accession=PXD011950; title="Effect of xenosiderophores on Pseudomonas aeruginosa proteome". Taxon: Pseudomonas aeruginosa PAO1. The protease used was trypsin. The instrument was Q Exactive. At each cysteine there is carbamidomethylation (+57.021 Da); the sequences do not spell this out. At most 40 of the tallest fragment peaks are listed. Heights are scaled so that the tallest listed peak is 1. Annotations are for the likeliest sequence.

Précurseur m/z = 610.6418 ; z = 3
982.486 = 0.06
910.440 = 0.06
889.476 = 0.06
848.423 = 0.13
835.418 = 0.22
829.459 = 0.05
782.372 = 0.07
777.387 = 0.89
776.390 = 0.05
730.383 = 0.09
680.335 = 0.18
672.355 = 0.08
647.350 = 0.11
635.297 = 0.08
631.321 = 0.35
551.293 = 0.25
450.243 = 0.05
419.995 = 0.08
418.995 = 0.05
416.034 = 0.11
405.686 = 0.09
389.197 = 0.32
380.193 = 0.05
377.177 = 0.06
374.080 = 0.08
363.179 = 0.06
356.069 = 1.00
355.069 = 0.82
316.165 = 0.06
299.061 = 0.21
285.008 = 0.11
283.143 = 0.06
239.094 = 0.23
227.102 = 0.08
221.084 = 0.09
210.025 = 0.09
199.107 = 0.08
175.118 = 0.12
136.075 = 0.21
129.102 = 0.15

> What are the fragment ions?
175.118 is y1 | 450.243 is y3 | 551.293 is y4 | 680.335 is y5 | 777.387 is y6 | 389.197 is y6^2 | 848.423 is y7 | 672.355 is b6 | 835.418 is b7 | 982.486 is b8 | 380.193 is y6-18^2 | 199.107 is int. PE-28 | 227.102 is int. PE | 316.165 is int. FAP | 136.075 is immonium Y

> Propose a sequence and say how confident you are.
SIKVEDYFAPETFQR
Certainty: 99%

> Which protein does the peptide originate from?
ornithine decarboxylase (speC, Q9HVQ3), residues 2 to 16.